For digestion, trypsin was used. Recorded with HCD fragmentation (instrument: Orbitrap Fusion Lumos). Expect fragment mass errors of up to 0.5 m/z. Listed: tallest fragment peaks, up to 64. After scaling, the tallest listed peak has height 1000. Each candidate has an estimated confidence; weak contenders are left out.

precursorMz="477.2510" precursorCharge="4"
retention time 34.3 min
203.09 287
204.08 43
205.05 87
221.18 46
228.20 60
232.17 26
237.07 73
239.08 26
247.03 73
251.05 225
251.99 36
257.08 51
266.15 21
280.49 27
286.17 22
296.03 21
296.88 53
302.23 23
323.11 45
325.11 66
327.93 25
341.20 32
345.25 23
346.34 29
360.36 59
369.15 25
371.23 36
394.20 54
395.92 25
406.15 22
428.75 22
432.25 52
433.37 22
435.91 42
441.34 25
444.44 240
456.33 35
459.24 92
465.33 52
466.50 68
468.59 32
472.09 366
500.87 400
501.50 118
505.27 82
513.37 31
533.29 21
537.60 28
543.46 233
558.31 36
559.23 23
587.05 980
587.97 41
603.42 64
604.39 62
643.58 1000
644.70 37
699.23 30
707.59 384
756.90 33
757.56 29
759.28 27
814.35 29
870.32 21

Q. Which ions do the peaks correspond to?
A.
* 643.58 = y11²⁺
* 587.05 = y10²⁺
* 500.87 = y8²⁺
* 707.59 = y12²⁺
* 472.09 = y12³⁺
* 444.44 = y7²⁺
* 543.46 = y14³⁺
* 251.05 = a2
* 505.27 = y13³⁺
* 394.20 = b3
* 533.29 = y4

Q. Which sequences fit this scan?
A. FMDVKLGDLPAWMARR - high, 99%

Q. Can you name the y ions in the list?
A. y4, y7, y8, y10, y11, y12, y13 and y14.